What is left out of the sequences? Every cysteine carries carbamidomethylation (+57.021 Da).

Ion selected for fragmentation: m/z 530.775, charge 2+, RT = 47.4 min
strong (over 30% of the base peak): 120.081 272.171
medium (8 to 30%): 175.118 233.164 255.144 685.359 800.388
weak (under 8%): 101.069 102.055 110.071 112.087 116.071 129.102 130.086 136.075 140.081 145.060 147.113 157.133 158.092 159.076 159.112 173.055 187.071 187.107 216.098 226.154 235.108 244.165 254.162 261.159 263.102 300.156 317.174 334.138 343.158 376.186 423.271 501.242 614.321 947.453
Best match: IFDALNDPR
Assignment confidence: confident
PTMs: none
Matched intensity: 85%
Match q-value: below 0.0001
Observed mass: 1059.535 Da
Order not fixed by the main ion series: N6-D7
Fragment annotation:
* 112.087 = imm R-17
* 120.081 = imm F
* 158.092 = y1-17
* 159.076 = int(DA-28)
* 175.118 = y1
* 187.071 = int(DA)
* 233.164 = a2
* 235.108 = int(FD-28)
* 254.162 = y2-18
* 255.144 = y2-17
* 261.159 = b2
* 263.102 = int(FD)
* 272.171 = y2
* 300.156 = int(DAL)
* 334.138 = int(FDA)
* 343.158 = int(LND)
* 376.186 = b3
* 501.242 = y4
* 614.321 = y5
* 685.359 = y6
* 800.388 = y7
* 947.453 = y8

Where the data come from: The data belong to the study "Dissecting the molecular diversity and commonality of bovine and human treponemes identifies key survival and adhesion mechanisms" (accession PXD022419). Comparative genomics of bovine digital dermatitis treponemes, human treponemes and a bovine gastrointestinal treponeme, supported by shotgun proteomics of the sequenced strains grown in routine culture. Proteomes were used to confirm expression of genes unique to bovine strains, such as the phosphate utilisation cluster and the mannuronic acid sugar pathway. Conditions of this sample: material: cell pellet. The protein sample was treated with trypsin for digestion. MS instrument: Q Exactive.